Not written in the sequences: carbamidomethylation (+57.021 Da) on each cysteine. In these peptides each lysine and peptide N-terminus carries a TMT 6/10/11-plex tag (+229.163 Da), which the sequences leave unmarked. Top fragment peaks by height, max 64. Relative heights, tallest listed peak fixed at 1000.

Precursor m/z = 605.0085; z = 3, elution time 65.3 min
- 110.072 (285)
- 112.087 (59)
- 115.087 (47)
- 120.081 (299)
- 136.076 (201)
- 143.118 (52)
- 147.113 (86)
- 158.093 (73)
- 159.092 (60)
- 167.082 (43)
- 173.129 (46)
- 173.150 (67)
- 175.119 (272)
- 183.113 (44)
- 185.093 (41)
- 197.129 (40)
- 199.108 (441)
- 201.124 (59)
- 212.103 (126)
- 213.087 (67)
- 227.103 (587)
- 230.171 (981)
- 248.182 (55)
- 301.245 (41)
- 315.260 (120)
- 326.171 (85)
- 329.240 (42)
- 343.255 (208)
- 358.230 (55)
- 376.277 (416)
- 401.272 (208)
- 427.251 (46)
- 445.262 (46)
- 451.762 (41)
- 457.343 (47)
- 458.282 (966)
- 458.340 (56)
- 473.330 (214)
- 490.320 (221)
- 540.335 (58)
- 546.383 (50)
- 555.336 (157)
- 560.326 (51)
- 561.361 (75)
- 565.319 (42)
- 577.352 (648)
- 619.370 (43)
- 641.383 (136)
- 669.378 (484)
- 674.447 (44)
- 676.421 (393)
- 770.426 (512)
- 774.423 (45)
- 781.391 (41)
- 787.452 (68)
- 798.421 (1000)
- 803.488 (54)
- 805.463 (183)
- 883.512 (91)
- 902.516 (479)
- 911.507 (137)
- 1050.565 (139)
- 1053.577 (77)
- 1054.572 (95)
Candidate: IDPNEIPEVSNK
ID confidence: 99%
Runners-up: none
Modifications: only the fixed ones
Elemental formula: C74[13C]8H135N17[15N]2O26
Monoisotopic mass: 1812.0035 Da
Precursor error: +0.1 ppm
Explained intensity: 73%
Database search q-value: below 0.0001
Observed mass: 1812.004 Da
Order not fixed by the main ion series: none
Peak labels:
- 110.072 (285) ?
- 112.087 (59) ?
- 115.087 (47) ?
- 120.081 (299) ?
- 136.076 (201) ?
- 143.118 (52) ?
- 147.113 (86) ?
- 158.093 (73) ?
- 159.092 (60) ?
- 167.082 (43) ?
- 173.129 (46) ?
- 173.150 (67) ?
- 175.119 (272) ?
- 183.113 (44) ?
- 185.093 (41) internal-DP-28
- 197.129 (40) ?
- 199.108 (441) internal-PE-28
- 201.124 (59) ?
- 212.103 (126) internal-PN
- 213.087 (67) internal-DP
- 227.103 (587) internal-PE
- 230.171 (981) intact tag
- 248.182 (55) ?
- 301.245 (41) ?
- 315.260 (120) a1
- 326.171 (85) internal-PEV
- 329.240 (42) ?
- 343.255 (208) b1
- 358.230 (55) ?
- 376.277 (416) y1
- 401.272 (208) ?
- 427.251 (46) ?
- 445.262 (46) ?
- 451.762 (41) y6^2+
- 457.343 (47) ?
- 458.282 (966) b2
- 458.340 (56) ?
- 473.330 (214) ?
- 490.320 (221) y2
- 540.335 (58) ?
- 546.383 (50) ?
- 555.336 (157) b3
- 560.326 (51) y3-17
- 561.361 (75) ?
- 565.319 (42) ?
- 577.352 (648) y3
- 619.370 (43) ?
- 641.383 (136) a4
- 669.378 (484) b4
- 674.447 (44) ?
- 676.421 (393) y4
- 770.426 (512) a5
- 774.423 (45) ?
- 781.391 (41) b5-17
- 787.452 (68) y5-18
- 798.421 (1000) b5
- 803.488 (54) ?
- 805.463 (183) y5
- 883.512 (91) a6
- 902.516 (479) y6
- 911.507 (137) b6
- 1050.565 (139) ?
- 1053.577 (77) ?
- 1054.572 (95) ?

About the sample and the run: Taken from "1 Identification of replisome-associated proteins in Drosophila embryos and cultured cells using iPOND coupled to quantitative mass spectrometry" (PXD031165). Biological source: Drosophila melanogaster. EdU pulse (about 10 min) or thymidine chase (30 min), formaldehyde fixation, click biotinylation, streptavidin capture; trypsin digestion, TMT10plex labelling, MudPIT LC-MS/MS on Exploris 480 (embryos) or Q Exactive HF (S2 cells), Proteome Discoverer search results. Proteolysis: trypsin. Fragmentation = HCD.